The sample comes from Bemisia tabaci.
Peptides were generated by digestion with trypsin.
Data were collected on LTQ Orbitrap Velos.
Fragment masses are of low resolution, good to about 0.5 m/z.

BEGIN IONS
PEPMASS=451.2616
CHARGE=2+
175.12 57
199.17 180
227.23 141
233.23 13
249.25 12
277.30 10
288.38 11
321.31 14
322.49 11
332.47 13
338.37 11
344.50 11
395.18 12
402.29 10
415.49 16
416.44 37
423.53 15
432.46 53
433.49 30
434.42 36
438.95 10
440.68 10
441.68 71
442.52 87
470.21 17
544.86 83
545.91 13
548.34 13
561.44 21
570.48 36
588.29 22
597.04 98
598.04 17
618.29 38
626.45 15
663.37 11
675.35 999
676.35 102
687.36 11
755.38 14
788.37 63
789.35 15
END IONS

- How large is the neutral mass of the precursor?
  Taking the proton mass 1.00728 off the m/z and then multiplying by 2 gives 900.509 Da.

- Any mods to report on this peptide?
  No modifications to list.

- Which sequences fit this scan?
  LLGWGVEK (confidence 0.98)

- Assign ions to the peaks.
  y4+ 432.46 | y5+ 618.29 | y6+ 675.35 | y7+ 788.37 | b2+ 227.23 | a2+ 199.17 | precursor-H2O++ 442.52 | y6+ 13C 676.35 | y7+ 13C 789.35

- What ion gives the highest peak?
  The peak at m/z 675.35 belongs to y6+, i.e. the last 6 residues (GWGVEK), charge 1+.

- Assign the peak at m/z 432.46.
  m/z 432.46 corresponds to y4+, i.e. the last 4 residues (GVEK), charge 1+.